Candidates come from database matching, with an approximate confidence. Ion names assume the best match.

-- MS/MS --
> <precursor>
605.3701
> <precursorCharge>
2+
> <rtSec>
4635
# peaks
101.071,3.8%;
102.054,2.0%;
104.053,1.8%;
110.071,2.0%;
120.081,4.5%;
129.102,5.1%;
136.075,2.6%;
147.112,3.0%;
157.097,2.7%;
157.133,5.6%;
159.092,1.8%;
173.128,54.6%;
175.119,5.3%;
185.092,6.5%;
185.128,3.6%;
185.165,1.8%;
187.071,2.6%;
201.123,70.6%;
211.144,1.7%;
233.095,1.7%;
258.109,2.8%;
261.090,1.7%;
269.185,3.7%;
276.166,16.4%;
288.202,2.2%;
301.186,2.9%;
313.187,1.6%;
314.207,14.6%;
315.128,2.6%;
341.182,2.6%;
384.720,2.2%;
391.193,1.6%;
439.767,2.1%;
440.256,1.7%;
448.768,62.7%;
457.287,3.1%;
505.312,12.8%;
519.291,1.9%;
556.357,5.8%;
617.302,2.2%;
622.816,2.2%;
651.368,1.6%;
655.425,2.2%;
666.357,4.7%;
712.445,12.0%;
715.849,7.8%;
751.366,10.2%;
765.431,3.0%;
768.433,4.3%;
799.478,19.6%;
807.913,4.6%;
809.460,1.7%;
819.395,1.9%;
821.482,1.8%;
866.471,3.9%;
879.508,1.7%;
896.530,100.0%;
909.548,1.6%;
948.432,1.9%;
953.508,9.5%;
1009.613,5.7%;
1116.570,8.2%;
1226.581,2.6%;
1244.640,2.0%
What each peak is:
- 147.112: y1 +K
- 301.186: y3 +PG
- 457.287: y4 +R
- 556.357: y5 +V
- 655.425: y6 +V
- 712.445: y7 +G
- 799.478: y8 +S
- 896.530: y9 +P
- 448.768: y9^2+
- 1009.613: y10 +L
- 505.312: y10^2+
- 201.123: b2 +SL
- 314.207: b3 +L
- 909.548: b9
- 129.102: y1-H2O
- 879.508: y9-NH3
- 439.767: y9-H2O^2+
- 173.128: a2
- 157.097: internal-GV
- 185.092: internal-PS
- 211.144: internal-LP
- 341.182: internal-PSGV
Candidates:
#1 SLLPSGVVRPGK, 99%
Mods: none
Molecular formula: C54H96N16O15
Precursor error: +1.3 ppm
Matched intensity: 72%
Peptide ends: one end was not made by the enzyme
Order not shown by the fragments: S1-L2, P10-G11

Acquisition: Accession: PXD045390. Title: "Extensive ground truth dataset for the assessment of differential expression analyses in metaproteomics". The digesting enzyme was trypsin. The spectra come from Orbitrap Exploris 480, and fragmentation was by HCD.